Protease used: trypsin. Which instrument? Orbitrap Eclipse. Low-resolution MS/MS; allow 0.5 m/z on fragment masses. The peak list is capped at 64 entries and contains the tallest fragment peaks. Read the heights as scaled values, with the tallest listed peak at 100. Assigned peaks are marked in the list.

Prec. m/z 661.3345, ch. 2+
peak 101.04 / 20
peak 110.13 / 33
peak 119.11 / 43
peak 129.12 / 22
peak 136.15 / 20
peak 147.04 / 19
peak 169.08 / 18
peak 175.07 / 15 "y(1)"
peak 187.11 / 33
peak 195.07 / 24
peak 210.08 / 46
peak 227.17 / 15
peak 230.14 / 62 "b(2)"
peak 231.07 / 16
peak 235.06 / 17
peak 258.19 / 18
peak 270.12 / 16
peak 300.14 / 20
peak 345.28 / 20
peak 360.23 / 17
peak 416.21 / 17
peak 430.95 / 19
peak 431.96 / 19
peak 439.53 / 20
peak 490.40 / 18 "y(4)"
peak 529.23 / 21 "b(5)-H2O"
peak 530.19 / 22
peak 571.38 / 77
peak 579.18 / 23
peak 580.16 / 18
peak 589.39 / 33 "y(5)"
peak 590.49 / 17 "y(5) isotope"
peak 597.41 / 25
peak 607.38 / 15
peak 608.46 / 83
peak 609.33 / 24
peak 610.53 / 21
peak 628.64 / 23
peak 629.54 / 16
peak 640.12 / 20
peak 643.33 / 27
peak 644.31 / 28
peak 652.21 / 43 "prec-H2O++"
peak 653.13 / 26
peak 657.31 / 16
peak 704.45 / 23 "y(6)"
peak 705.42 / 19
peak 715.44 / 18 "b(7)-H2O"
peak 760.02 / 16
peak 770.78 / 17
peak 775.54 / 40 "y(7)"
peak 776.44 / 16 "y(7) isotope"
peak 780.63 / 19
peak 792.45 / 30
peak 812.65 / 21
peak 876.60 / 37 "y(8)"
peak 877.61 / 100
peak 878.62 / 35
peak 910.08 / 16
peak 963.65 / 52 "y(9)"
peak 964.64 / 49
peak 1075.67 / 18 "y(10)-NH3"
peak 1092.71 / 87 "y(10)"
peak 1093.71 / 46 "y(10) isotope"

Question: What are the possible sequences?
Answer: TQESTADVTTIR
How sure: 99%

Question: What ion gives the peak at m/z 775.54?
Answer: The ion at m/z 775.54 is y(7), corresponding to the last 7 residues (ADVTTIR), charge 1+.